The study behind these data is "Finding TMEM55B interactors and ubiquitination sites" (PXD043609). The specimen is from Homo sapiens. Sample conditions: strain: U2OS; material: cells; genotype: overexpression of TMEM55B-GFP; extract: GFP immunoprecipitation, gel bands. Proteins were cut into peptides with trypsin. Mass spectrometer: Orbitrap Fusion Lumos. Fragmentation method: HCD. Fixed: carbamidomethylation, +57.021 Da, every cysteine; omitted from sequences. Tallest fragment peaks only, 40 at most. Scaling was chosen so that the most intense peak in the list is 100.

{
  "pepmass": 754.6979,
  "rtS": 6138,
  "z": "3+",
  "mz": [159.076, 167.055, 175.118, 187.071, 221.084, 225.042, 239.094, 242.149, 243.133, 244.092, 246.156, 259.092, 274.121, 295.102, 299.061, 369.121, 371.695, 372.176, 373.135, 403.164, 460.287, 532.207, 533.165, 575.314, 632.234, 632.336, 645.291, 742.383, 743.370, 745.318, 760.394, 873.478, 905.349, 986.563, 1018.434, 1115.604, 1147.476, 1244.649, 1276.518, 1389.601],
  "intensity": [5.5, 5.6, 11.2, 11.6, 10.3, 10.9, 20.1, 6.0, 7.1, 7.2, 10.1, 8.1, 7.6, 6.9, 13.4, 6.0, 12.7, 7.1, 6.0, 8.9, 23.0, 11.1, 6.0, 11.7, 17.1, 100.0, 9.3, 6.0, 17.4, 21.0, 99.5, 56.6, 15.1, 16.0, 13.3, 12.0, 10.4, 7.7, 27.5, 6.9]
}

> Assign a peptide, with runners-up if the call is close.
DAGECVICLEELLQGDTIAR
P(correct): 99%
Also possible: none close

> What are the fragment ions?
{"159.076": "a2+", "175.118": "y1+", "187.071": "b2+", "242.149": "internal LQ", "243.133": "internal LE", "244.092": "b3+", "246.156": "y2+", "259.092": "internal EE", "274.121": "internal IC", "371.695": "y7-H2O++", "372.176": "internal LEE", "373.135": "b4+", "403.164": "internal CLE", "460.287": "y4+", "532.207": "internal CLEE", "533.165": "b5+", "575.314": "y5+", "632.234": "b6+", "632.336": "y6+", "742.383": "y7-H2O+", "743.370": "y7-NH3+", "745.318": "b7+", "760.394": "y7+", "873.478": "y8+", "905.349": "b8+", "986.563": "y9+", "1018.434": "b9+", "1115.604": "y10+", "1147.476": "b10+", "1244.649": "y11+", "1276.518": "b11+", "1389.601": "b12+"}

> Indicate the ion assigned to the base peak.
m/z 632.336 is assigned as y6+, that is, the last 6 residues (GDTIAR), charge 1+.

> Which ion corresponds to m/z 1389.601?
Peak at m/z 1389.601, assigned b12+: the first 12 residues (DAGECVICLEEL), charge 1+.